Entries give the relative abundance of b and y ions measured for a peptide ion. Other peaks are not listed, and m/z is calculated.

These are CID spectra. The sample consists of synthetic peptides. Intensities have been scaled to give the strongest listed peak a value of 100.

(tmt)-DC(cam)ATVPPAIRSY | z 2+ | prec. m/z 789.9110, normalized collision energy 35
345.197	22	b1
402.224	1	y7^2+
425.214	4	y3
451.758	1	y8^2+
502.282	1	y9^2+
505.228	12	b2
538.298	4	y4
576.265	14	b3
609.336	6	y5
617.816	3	y11^2+
655.858	24	b10^2+
677.313	57	b4
699.374	28	b11^2+
706.388	7	y6
803.441	100	y7
873.434	4	b6
902.509	15	y8
970.487	4	b7
1003.557	17	y9
1041.524	5	b8
1074.594	14	y10
1154.608	3	b9
1234.625	23	y11

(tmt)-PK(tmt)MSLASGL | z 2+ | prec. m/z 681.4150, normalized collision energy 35
451.780	35	b4^2+
508.322	45	b5^2+
543.841	100	b6^2+
587.357	73	b7^2+
615.868	52	b8^2+
684.481	1	b2
815.521	3	b3
902.553	4	b4
1015.637	6	b5
1035.607	2	y8
1086.675	5	b6

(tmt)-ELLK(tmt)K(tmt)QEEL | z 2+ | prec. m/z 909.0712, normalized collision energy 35
359.213	7	b1
471.823	1	b4^2+
472.297	8	b2
585.381	7	b3
616.884	4	y6^2+
650.452	12	b5^2+
673.426	6	y7^2+
714.481	28	b6^2+
729.968	32	y8^2+
779.003	51	b7^2+
843.524	100	b8^2+
875.504	14	y5
942.639	9	b4
1232.761	11	y6
1299.897	2	b5
1345.846	8	y7
1458.930	7	y8

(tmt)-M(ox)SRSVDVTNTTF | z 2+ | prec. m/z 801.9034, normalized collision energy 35
461.237	75	b6^2+
618.316	50	b9^2+
668.840	50	b10^2+
719.364	100	b11^2+
921.466	75	b6
1020.535	25	b7

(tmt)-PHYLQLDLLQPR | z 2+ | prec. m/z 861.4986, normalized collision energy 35
272.172	6	y2
400.230	9	y3
464.282	9	b2
491.788	5	y8^2+
513.314	7	y4
548.803	16	b7^2+
605.345	5	b8^2+
626.398	100	y5
627.345	40	b3
661.887	6	b9^2+
698.391	3	y11^2+
725.916	3	b10^2+
740.429	22	b4
741.425	18	y6
774.443	5	b11^2+
854.509	10	y7
868.488	6	b5
981.572	11	b6
982.568	16	y8
1095.652	30	y9
1096.599	89	b7
1209.683	7	b8
1258.715	14	y10
1322.767	7	b9
1395.774	5	y11
1450.826	11	b10
1547.878	6	b11

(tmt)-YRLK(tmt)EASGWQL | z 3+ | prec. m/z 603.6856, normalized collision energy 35
260.160	2	y2
275.171	2	b2^2+
446.240	2	y3
510.342	5	b4^2+
574.863	37	b5^2+
590.293	2	y5
610.382	5	b6^2+
653.898	5	b7^2+
661.330	5	y6
682.409	49	b8^2+
708.912	2	y10^2+
775.448	100	b9^2+
790.373	12	y7
839.477	60	b10^2+